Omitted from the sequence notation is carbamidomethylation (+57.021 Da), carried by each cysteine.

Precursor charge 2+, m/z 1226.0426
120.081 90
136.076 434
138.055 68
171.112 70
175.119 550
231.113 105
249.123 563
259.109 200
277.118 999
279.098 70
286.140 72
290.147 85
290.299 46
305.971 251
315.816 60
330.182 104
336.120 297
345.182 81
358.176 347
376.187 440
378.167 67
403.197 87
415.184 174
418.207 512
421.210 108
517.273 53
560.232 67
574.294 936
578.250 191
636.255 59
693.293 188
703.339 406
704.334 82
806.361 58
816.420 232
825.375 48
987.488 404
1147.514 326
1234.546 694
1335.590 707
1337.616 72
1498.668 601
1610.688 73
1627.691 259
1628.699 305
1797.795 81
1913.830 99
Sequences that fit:
  EFVYDGLEYTSCGNLEGVQDR (99%)
Modifications: only the fixed ones | Molecular formula: C105H155N27O39S | Share of listed intensity explained: 87% | Bonds covered: 16 of 20 | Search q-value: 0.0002 | Source protein: Aminotransferase (aspB, Q18BK6) | Residues: 206-226 | Observed mass: 2450.071 Da
Fragment ions: immonium F = 120.08; immonium Y = 136.08; int. GL = 171.11; y1 = 175.12; a2 = 249.12; b2-H2O = 259.11; b2 = 277.12; int. YD = 279.10; int. DGL = 286.14; y2 = 290.15; int. YDG = 336.12; b3-H2O = 358.18; b3 = 376.19; int. VYD = 378.17; int. DGLE = 415.18; y3 = 418.21; y4 = 517.27; y5 = 574.29; b6-H2O = 693.29; y6 = 703.34; b7-H2O = 806.36; y7 = 816.42; y9 = 987.49; y10 = 1147.51; y11 = 1234.55; y12 = 1335.59; y13 = 1498.67; y14-NH3 = 1610.69; y14 = 1627.69; y14+i = 1628.70; y16 = 1797.80

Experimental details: The material is from Clostridioides difficile 630. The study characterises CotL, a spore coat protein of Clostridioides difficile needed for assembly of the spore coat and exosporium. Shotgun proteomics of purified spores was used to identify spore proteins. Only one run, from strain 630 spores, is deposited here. Conditions of this sample: strain: 630; material: spores; extract: total spore proteins, urea 8 M. Enzyme used for proteolysis: trypsin. Measured on Q Exactive HF (HCD).